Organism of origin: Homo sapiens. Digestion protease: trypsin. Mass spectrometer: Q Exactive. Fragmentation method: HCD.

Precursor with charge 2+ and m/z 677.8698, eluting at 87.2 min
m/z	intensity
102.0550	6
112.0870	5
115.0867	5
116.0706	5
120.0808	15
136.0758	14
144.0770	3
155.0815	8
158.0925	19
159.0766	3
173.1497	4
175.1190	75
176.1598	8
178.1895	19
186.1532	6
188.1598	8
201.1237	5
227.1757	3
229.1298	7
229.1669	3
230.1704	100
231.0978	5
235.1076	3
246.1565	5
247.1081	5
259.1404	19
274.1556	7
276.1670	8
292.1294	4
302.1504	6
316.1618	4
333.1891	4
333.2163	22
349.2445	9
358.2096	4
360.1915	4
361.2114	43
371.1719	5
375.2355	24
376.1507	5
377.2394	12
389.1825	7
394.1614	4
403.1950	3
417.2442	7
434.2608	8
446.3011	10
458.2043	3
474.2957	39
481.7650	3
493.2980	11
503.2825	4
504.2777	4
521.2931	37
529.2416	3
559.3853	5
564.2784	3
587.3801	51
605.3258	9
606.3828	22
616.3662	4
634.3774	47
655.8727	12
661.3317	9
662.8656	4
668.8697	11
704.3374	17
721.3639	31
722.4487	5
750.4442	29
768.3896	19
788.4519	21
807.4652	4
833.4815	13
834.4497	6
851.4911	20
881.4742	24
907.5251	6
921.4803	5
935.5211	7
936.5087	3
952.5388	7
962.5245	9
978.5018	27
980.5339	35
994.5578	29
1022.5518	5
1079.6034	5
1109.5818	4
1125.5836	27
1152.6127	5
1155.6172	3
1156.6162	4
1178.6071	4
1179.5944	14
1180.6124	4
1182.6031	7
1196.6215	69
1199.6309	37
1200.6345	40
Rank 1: [TMT6plex]-FGSLPGFSSAR
Posterior probability: 99%
Alternative assignments: none in contention
PTMs: a TMT 6/10/11-plex tag on the N-terminus
Precursor error: +0.5 ppm
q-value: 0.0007
Organism: Homo sapiens
Specificity: one end was not made by the enzyme
Residues whose order the peaks leave open: P5-G6
Annotated peaks: 230.1704 tag ion, 175.1190 y1, 634.3774 b4, 521.2931 b3, 721.3639 y7, 994.5578 a8, 978.5018 y10, 606.3828 a4, 788.4519 b6, 158.0925 y1-NH3, 704.3374 y7-NH3, 120.0808 Imm-F, 377.2394 b1, 493.2980 a3, 668.8697 precursor-H2O^2, 349.2445 a1, 434.2608 b2, 229.1298 y2-NH3, 389.1825 internal PGFS, 935.5211 b7, 907.5251 a7, 834.4497 y8, 302.1504 internal PGF, 921.4803 y9, 1022.5518 b8, 246.1565 y2, 112.0870 Imm-R-NH3, 316.1618 y3-NH3, 503.2825 b3-H2O, 616.3662 b4-H2O, 1180.6124 b10, 333.1891 y3, 292.1294 internal GFS, 1109.5818 b9, 403.1950 y4-NH3